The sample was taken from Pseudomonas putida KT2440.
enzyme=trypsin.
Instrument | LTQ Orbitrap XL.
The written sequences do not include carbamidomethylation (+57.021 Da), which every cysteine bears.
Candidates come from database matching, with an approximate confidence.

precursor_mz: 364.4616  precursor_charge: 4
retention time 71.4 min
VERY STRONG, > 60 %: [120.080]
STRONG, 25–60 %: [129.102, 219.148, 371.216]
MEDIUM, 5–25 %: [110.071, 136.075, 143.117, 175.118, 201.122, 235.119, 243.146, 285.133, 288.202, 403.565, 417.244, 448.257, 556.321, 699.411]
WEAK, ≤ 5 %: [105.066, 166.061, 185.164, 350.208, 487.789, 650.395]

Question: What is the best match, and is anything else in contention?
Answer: FVPHFKPGKELR
Confidence in the match: firm, 99%

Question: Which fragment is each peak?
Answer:
immonium H	110.071
immonium F	120.080
y1	175.118
a2	219.148
internal PH	235.119
internal HF	285.133
y2	288.202
y6++	350.208
y9+++	371.216
y10+++	403.565
y3	417.244
y8++	487.789
y9++	556.321
y6	699.411

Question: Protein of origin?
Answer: Integration host factor subunit beta (ihfB, P0A128), residues 76 to 87.

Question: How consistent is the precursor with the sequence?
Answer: Calc. m/z 364.4621, error -1.4 ppm.